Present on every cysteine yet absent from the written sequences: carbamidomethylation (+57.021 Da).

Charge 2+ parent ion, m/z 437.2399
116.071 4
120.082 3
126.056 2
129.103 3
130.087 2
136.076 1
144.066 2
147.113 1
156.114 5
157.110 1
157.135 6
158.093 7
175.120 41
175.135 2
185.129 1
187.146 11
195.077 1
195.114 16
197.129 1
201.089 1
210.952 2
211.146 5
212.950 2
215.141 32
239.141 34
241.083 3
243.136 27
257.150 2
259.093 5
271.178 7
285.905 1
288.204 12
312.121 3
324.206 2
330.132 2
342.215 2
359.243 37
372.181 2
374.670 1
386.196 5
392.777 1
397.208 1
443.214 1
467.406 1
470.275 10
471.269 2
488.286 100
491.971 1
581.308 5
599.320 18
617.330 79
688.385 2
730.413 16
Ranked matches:
  (ac)-TLEEAIR: likely
  (ac)-TLEEALR: long shot
Peak assignments for the first candidate:
116.071 4 a1+
120.082 3 unknown
126.056 2 unknown
129.103 3 unknown
130.087 2 unknown
136.076 1 unknown
144.066 2 b1+
147.113 1 unknown
156.114 5 unknown
157.110 1 y1-H2O+
157.135 6 int. AI-CO
158.093 7 y1-NH3+
175.120 41 y1+
175.135 2 unknown
185.129 1 int. AI
187.146 11 unknown
195.077 1 unknown
195.114 16 unknown
197.129 1 unknown
201.089 1 int. EA
210.952 2 unknown
211.146 5 unknown
212.950 2 unknown
215.141 32 int. LE-CO
239.141 34 b2-H2O+
241.083 3 int. EE-H2O
243.136 27 int. LE
257.150 2 b2+
259.093 5 int. EE
271.178 7 y2-NH3+
285.905 1 unknown
288.204 12 y2+
312.121 3 int. EEA-H2O
324.206 2 unknown
330.132 2 int. EEA
342.215 2 y3-NH3+
359.243 37 y3+
372.181 2 int. LEE
374.670 1 unknown
386.196 5 b3+
392.777 1 unknown
397.208 1 unknown
443.214 1 int. LEEA
467.406 1 unknown
470.275 10 y4-H2O+
471.269 2 unknown
488.286 100 y4+
491.971 1 unknown
581.308 5 unknown
599.320 18 y5-H2O+
617.330 79 y5+
688.385 2 unknown
730.413 16 y6+

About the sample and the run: organism=Homo sapiens. Digest: trypsin. Tandem mass spectra were obtained by HCD.